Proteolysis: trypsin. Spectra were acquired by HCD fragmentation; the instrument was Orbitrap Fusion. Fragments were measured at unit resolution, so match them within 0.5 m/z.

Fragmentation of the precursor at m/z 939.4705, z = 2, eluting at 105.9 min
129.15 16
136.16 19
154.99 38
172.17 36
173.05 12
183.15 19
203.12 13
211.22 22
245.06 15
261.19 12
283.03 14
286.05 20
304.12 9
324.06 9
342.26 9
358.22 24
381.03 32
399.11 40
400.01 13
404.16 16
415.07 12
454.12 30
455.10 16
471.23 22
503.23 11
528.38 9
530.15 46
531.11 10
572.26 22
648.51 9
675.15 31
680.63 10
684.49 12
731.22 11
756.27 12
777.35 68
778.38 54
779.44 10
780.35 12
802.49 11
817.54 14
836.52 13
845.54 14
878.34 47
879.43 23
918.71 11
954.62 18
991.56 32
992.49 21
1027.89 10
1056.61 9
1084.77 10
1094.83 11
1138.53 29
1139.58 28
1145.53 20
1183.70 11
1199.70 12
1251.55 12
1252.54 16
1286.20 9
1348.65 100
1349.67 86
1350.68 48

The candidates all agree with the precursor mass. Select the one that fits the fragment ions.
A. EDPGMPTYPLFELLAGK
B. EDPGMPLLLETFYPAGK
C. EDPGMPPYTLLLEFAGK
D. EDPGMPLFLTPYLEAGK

D, EDPGMPLFLTPYLEAGK.

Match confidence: confident, 99%
Assignments:
404.16: y4
777.35: y7 +PYL
878.34: y8 +T
991.56: y9 +L
1138.53: y10 +F
1251.55: y11 +L
1348.65: y12 +P
675.15: y12++
817.54: y15++ +PGM
245.06: b2 +ED
399.11: b4 +PG
530.15: b5 +M
324.06: b3-H2O
381.03: b4-H2O
136.16: imm. Y
400.01: b4 13C
531.11: b5 13C
879.43: y8 13C
992.49: y9 13C
1349.67: y12 13C